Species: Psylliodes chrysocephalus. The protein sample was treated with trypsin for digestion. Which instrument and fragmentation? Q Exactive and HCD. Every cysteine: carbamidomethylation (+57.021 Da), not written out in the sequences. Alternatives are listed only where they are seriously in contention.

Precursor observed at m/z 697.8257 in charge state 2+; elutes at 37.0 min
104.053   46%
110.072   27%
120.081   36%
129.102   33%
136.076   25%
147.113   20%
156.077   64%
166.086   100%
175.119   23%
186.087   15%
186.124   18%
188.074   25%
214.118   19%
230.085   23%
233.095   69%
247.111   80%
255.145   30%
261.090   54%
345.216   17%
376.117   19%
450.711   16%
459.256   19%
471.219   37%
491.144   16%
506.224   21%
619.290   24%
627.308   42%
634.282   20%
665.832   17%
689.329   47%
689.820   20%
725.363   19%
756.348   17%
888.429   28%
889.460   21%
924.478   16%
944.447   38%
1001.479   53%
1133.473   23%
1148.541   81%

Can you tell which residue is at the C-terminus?
Lysine, symbol K.

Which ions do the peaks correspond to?
y(1) +K 147.113 | y(5) 459.256 | y(6) +C 619.290 | y(9) +PDI 944.447 | y(10) +G 1001.479 | y(11) +F 1148.541 | b(2) +VM[Oxidation] 247.111 | y(1)-H2O 129.102 | imm(M) 104.053 | imm(F) 120.081

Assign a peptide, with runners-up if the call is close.
VM[Oxidation]FGPDICGPGTK
Chance of being right: 0.99
Also possible: none